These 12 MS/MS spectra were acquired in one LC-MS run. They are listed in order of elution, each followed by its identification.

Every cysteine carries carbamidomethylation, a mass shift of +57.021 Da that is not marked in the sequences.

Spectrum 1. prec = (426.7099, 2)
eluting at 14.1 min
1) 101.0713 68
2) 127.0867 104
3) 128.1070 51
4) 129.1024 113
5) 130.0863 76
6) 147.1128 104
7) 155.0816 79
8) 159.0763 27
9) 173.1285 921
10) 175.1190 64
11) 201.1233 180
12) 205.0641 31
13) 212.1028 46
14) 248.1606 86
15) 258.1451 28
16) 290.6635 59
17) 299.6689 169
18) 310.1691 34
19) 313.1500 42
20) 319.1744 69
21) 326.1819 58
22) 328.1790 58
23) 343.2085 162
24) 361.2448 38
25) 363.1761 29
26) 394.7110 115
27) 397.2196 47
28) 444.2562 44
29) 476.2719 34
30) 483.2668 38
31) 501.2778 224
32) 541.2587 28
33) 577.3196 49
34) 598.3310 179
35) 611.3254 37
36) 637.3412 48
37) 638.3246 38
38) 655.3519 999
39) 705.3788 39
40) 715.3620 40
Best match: M(+15.99)GATDITK (confidence 0.90)
Intensity explained: 17%
Source protein: ATP synthase subunit O, mitochondrial (D9Q98_000578, A0A9D4TYM1)
Taxon: Chlorella vulgaris
Measured neutral mass: 851.405 Da
Ion assignments: 147.1128 is y1, 248.1606 is y2, 361.2448 is y3, 476.2719 is y4, 577.3196 is y5, 705.3788 is y7, 205.0641 is b2, 129.1024 is y1-18, 130.0863 is y1-17, 212.1028 is b3-64, 313.1500 is b4-64, 541.2587 is b6-64, 394.7110 is precursor-64(2+)

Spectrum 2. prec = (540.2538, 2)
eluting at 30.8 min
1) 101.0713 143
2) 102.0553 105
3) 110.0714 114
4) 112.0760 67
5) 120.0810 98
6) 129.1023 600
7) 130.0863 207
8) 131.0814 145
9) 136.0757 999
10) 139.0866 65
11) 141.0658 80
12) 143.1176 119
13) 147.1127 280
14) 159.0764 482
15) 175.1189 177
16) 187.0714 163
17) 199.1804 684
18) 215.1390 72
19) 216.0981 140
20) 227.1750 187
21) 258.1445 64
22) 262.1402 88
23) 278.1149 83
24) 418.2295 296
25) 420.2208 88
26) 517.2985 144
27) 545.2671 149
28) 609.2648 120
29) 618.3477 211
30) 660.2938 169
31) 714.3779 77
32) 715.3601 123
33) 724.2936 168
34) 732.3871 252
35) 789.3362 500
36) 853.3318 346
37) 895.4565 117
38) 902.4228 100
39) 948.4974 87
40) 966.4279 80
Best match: LLEDSM(+15.99)AER (confidence 0.99)
Intensity explained: 34%
Source protein: Uncharacterized protein (D9Q98_010421, A0A9D4YYZ8)
Taxon: Chlorella vulgaris
Measured neutral mass: 1078.493 Da
Ion assignments: 175.1189 is y1, 609.2648 is y5, 724.2936 is y6, 853.3318 is y7, 966.4279 is y8, 227.1750 is b2, 545.2671 is y5-64, 660.2938 is y6-64, 789.3362 is y7-64, 902.4228 is y8-64, 199.1804 is a2, 102.0553 is imm E

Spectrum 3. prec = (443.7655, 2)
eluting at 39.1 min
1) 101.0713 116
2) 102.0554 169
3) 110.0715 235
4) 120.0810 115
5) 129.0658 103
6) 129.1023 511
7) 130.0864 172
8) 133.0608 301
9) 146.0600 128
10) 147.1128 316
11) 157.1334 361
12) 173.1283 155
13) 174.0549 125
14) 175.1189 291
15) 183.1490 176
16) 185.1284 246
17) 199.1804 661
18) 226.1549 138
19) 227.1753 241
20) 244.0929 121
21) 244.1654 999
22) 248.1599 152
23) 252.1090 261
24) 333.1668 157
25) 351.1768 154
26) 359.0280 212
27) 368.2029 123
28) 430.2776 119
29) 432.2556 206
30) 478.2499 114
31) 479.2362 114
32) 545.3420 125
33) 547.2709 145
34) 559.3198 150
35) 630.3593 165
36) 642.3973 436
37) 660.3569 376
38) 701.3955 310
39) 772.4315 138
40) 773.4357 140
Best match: IILTSDPK (confidence 0.99)
Intensity explained: 40%
Source protein: Ubiquitin-fold modifier 1 (D9Q98_000309, A0A9D4TXY9)
Taxon: Chlorella vulgaris
Measured neutral mass: 885.516 Da
Ion assignments: 147.1128 is y1, 244.1654 is y2, 547.2709 is y5, 660.3569 is y6, 773.4357 is y7, 227.1753 is b2, 129.1023 is y1-18, 130.0864 is y1-17, 226.1549 is y2-18, 199.1804 is a2

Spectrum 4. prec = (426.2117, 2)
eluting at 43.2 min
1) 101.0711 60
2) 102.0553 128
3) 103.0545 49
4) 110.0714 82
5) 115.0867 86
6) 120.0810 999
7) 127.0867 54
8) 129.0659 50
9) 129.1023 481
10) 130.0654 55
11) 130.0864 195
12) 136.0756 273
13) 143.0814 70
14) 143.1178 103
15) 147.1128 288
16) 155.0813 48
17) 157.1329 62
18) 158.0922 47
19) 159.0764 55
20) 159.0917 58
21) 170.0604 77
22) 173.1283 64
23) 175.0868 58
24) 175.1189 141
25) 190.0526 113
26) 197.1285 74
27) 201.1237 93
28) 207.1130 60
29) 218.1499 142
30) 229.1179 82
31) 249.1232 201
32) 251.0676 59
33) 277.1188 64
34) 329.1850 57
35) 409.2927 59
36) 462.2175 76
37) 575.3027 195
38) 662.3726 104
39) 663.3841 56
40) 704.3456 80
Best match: (+42.01)-M(+15.99)DLSTVK (confidence 0.90)
Intensity explained: 23%
Source protein: adenylate kinase (D9Q98_001886, A0A9D4TVD0)
Taxon: Chlorella vulgaris
Measured neutral mass: 850.409 Da
Ion assignments: 147.1128 is y1, 662.3726 is y6, 190.0526 is b1, 129.1023 is y1-18, 130.0864 is y1-17

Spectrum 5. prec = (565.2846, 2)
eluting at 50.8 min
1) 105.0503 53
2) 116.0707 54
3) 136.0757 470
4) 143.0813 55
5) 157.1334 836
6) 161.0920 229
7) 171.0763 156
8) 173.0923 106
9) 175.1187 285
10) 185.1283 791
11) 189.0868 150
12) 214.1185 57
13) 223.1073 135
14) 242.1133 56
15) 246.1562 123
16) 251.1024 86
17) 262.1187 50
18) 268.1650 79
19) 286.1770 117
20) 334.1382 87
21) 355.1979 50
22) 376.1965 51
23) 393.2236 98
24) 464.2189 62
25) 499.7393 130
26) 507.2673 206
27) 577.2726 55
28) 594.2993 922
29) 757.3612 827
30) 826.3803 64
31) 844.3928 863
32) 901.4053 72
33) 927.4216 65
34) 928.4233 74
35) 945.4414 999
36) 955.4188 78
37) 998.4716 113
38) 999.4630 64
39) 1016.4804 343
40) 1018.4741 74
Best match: LATSYSNFAR (confidence 0.99)
Intensity explained: 92%
Source protein: Uncharacterized protein (D9Q98_009279, A0A9D4YWY6)
Taxon: Chlorella vulgaris
Measured neutral mass: 1128.555 Da
Ion assignments: 175.1187 is y1, 246.1562 is y2, 393.2236 is y3, 507.2673 is y4, 594.2993 is y5, 757.3612 is y6, 844.3928 is y7, 945.4414 is y8, 1016.4804 is y9, 185.1283 is b2, 286.1770 is b3, 376.1965 is y3-17, 577.2726 is y5-17, 826.3803 is y7-18, 928.4233 is y8-17, 464.2189 is y8-18(2+), 998.4716 is y9-18, 499.7393 is y9-18(2+), 268.1650 is b3-18, 355.1979 is b4-18, 157.1334 is a2, 161.0920 is internal TS-28, 171.0763 is internal TS-18, 173.0923 is internal AT, 189.0868 is internal TS, 223.1073 is internal SY-28, 251.1024 is internal SY, 262.1187 is internal NF, 136.0757 is imm Y

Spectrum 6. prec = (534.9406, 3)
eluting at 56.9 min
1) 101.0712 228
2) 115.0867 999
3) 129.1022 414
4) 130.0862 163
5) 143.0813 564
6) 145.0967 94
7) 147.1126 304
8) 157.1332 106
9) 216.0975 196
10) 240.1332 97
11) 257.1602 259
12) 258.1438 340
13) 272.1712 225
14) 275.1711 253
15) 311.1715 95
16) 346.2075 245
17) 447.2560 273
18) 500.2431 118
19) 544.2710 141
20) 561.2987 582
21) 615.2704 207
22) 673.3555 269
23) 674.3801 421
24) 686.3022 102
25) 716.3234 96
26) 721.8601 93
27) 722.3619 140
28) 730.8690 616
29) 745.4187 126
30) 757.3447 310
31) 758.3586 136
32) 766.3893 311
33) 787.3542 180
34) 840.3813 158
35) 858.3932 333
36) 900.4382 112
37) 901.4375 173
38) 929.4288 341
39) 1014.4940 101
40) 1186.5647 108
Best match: AADDRIDTALNTAQK (confidence 0.99)
Intensity explained: 83%
Source protein: Uncharacterized protein (D9Q98_001600, A0A9D4TUM8)
Taxon: Chlorella vulgaris
Measured neutral mass: 1601.800 Da
Ion assignments: 147.1126 is y1, 275.1711 is y2, 346.2075 is y3, 447.2560 is y4, 561.2987 is y5, 674.3801 is y6, 745.4187 is y7, 673.3555 is y12(2+), 730.8690 is y13(2+), 766.3893 is y14(2+), 143.0813 is b2, 757.3447 is b7, 858.3932 is b8, 929.4288 is b9, 129.1022 is y1-18, 130.0862 is y1-17, 257.1602 is y2-18, 258.1438 is y2-17, 544.2710 is y5-17, 721.8601 is y13-18(2+), 722.3619 is y13-17(2+), 840.3813 is b8-18, 115.0867 is a2, 901.4375 is a9, 216.0975 is internal NT, 500.2431 is internal DDRI, 101.0712 is imm Q

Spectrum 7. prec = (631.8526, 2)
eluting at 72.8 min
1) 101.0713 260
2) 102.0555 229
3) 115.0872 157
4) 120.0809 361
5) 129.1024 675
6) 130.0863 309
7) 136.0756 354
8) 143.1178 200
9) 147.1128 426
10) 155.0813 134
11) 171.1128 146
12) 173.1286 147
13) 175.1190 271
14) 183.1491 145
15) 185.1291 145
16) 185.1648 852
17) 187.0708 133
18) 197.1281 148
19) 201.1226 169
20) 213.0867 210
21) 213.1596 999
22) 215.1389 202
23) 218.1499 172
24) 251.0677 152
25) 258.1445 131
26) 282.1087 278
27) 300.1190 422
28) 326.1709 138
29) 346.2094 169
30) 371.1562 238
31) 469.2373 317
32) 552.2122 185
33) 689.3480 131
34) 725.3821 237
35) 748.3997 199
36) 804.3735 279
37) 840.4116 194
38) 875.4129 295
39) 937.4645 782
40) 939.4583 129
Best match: VLLPDYGGTTVK (confidence 0.90)
Intensity explained: 52%
Source protein: Protein groES (D9Q98_003044, A0A9D4YZE7)
Taxon: Chlorella vulgaris
Measured neutral mass: 1261.691 Da
Ion assignments: 147.1128 is y1, 725.3821 is y7, 840.4116 is y8, 937.4645 is y9, 469.2373 is y9(2+), 213.1596 is b2, 129.1024 is y1-18, 130.0863 is y1-17, 185.1648 is a2, 173.1286 is internal TV-28, 201.1226 is internal TV, 213.0867 is internal PD, 326.1709 is internal LPD, 136.0756 is imm Y

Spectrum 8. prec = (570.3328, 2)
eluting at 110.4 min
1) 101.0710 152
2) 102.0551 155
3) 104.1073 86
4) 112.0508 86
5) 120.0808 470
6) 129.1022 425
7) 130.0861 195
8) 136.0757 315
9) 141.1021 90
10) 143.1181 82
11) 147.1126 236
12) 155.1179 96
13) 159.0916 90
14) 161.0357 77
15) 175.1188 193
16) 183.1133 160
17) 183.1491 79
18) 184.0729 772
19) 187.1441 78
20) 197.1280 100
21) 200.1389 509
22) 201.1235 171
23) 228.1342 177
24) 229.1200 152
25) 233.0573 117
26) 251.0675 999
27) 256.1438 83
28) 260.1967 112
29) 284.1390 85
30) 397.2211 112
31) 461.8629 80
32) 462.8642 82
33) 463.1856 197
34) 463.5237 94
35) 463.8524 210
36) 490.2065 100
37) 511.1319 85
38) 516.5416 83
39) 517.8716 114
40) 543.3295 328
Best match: NLNAALPWLK (confidence 0.90)
Intensity explained: 28%
Source protein: Uncharacterized protein (D9Q98_001893, A0A9D4TV66)
Taxon: Chlorella vulgaris
Measured neutral mass: 1138.651 Da
Ion assignments: 147.1126 is y1, 260.1967 is y2, 543.3295 is y4, 228.1342 is b2, 129.1022 is y1-18, 130.0861 is y1-17, 200.1389 is a2, 397.2211 is internal LPW, 159.0916 is imm W

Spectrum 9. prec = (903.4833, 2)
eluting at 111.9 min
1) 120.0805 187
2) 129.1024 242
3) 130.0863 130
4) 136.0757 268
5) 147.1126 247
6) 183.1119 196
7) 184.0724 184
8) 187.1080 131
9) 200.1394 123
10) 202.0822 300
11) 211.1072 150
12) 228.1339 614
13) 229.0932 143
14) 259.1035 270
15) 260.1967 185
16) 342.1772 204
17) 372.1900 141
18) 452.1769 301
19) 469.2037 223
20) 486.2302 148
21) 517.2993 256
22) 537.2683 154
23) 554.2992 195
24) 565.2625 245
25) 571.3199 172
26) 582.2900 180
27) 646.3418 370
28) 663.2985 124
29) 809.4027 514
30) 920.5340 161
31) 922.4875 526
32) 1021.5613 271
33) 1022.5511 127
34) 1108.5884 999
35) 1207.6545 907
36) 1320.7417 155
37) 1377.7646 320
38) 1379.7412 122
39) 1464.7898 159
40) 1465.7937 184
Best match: LNNSGIVSVLYEQELK (confidence 0.99)
Intensity explained: 81%
Source protein: Uncharacterized protein (D9Q98_002867, A0A9D4TUC4)
Taxon: Chlorella vulgaris
Measured neutral mass: 1804.952 Da
Ion assignments: 147.1126 is y1, 260.1967 is y2, 517.2993 is y4, 646.3418 is y5, 809.4027 is y6, 922.4875 is y7, 1021.5613 is y8, 1108.5884 is y9, 1207.6545 is y10, 1320.7417 is y11, 1377.7646 is y12, 1464.7898 is y13, 228.1339 is b2, 342.1772 is b3, 486.2302 is b5, 129.1024 is y1-18, 130.0863 is y1-17, 211.1072 is b2-17, 469.2037 is b5-17, 582.2900 is b6-17, 200.1394 is a2, 184.0724 is internal NS-18, 187.1080 is internal VS, 202.0822 is internal NS, 229.0932 is internal NN, 259.1035 is internal NSG, 372.1900 is internal NSGI, 136.0757 is imm Y, 1465.7937 is y13 13C

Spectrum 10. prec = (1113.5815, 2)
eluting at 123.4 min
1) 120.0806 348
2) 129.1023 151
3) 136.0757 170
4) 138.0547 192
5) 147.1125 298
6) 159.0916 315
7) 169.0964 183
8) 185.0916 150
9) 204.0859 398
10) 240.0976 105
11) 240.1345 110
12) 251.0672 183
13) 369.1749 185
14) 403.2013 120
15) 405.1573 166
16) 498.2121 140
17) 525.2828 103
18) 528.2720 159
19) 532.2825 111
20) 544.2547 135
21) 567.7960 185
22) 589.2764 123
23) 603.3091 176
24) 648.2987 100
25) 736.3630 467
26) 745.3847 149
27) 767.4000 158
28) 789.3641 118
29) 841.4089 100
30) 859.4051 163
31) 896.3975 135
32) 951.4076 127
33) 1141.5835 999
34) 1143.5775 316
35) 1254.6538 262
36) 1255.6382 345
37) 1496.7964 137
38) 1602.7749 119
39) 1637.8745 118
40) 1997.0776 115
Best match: WAM(+15.99)LAAAGAIIPEGLAANGADVK (confidence 0.90)
Intensity explained: 40%
Source protein: Chlorophyll a-b binding protein, chloroplastic (D9Q98_000506, A0A9D4TYD8)
Taxon: Chlorella vulgaris
Measured neutral mass: 2225.148 Da
Ion assignments: 147.1125 is y1, 603.3091 is y6, 745.3847 is y8, 1141.5835 is y12, 1254.6538 is y13, 1637.8745 is y18, 405.1573 is b3, 589.2764 is b5, 859.4051 is b9, 129.1023 is y1-18, 525.2828 is b5-64, 841.4089 is b9-18, 403.2013 is internal AM(+15.99)LA, 159.0916 is imm W

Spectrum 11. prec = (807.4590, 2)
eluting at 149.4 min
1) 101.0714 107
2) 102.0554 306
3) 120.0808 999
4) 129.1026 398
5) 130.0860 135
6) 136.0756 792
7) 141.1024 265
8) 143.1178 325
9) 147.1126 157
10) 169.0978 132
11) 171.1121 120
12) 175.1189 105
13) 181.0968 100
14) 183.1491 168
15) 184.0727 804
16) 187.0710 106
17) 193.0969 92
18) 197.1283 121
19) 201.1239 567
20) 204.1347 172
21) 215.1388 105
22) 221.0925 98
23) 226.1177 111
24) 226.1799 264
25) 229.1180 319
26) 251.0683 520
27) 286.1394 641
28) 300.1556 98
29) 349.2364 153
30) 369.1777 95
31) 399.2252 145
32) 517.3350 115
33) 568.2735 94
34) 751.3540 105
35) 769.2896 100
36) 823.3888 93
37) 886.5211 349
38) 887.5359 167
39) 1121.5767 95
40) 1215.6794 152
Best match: DLGLESIGAQLSLLGK (confidence 0.90)
Intensity explained: 37%
Source protein: Uncharacterized protein (D9Q98_006194, A0A9D4Z1B3)
Taxon: Chlorella vulgaris
Measured neutral mass: 1612.903 Da
Ion assignments: 147.1126 is y1, 204.1347 is y2, 517.3350 is y5, 886.5211 is y9, 1215.6794 is y12, 229.1180 is b2, 286.1394 is b3, 399.2252 is b4, 129.1026 is y1-18, 130.0860 is y1-17, 201.1239 is a2, 300.1556 is internal GLE, 101.0714 is imm Q, 102.0554 is imm E

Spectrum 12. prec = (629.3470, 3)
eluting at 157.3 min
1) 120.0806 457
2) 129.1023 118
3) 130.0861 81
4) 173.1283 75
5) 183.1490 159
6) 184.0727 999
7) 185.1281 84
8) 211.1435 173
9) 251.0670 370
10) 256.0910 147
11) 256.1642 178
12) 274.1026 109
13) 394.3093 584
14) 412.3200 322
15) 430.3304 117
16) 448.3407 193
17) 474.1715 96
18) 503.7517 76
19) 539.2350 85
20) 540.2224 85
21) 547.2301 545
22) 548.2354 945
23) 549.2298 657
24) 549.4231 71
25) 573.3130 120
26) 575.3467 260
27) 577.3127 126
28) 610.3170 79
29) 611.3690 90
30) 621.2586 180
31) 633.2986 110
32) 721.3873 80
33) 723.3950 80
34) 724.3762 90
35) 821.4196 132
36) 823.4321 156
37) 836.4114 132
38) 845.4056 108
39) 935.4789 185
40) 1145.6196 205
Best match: GDTVAALLPLVDNFELAK (confidence 0.90)
Intensity explained: 20%
Source protein: GrpE protein homolog (D9Q98_001737, A0A9D4TVI4)
Taxon: Chlorella vulgaris
Measured neutral mass: 1885.019 Da
Ion assignments: 721.3873 is y6, 836.4114 is y7, 935.4789 is y8, 1145.6196 is y10, 573.3130 is y10(2+), 274.1026 is b3, 129.1023 is y1-18, 130.0861 is y1-17, 256.0910 is b3-18, 610.3170 is b7-18, 723.3950 is b8-18, 120.0806 is imm F

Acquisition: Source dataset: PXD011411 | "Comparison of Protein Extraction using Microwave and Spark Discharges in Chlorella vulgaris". Sampled organism(s): Chlorella vulgaris. The study compares protein extraction from the green alga Chlorella vulgaris by classical microwave treatment and by a self-developed spark discharge (plasma), and looks at protein modifications to judge which method is gentler. Proteins were recovered from the supernatant and the pellet, processed either directly after treatment or after 2 h incubation on ice. Recorded for this sample: material: whole cells; treatment: spark discharge; extract: pellet; time: directly processed. Proteolytic enzyme: trypsin. The fragmentation method was HCD, and the measurements were made on Q Exactive.